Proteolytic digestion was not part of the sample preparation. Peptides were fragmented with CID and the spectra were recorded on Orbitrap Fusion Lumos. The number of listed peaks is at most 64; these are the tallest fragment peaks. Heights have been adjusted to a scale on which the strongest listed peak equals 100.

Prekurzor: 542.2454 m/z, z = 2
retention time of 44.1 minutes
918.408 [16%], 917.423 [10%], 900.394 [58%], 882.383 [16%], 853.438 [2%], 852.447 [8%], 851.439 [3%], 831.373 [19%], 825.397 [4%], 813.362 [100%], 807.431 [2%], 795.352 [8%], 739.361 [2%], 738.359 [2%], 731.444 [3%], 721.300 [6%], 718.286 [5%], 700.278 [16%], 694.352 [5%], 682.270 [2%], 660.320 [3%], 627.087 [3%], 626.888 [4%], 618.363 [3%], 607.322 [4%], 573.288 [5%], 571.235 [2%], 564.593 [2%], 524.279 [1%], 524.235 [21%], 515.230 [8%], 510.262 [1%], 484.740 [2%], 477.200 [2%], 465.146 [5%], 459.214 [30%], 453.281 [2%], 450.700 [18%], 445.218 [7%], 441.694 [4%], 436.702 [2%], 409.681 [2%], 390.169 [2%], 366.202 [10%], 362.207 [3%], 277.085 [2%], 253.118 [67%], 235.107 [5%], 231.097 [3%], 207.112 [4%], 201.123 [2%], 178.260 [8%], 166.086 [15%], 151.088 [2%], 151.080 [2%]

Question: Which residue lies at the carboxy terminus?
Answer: Phenylalanine, written F.

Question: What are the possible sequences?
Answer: EEKSDEISF
Match confidence: near certain

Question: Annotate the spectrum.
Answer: y1 = 166.09; y2 = 253.12; y3 = 366.20; y7 = 825.40; b6 = 718.29; b7 = 831.37; b8 = 918.41; y2-H2O = 235.11; b5-H2O = 571.24; b6-H2O = 700.28; b7-H2O = 813.36; b8-H2O = 900.39; b8-H2O++ = 450.70; a2 = 231.10; internal-IS = 201.12

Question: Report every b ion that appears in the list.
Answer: b6, b7 and b8.

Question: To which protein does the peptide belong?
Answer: Rab3 GTPase-activating protein catalytic subunit (RAB3GAP1, Q15042), residues 59 to 67.

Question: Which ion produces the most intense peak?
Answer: The ion observed at m/z 813.362 is b7-H2O. It represents the first 7 residues (EEKSDEI), charge 1+ after loss of water.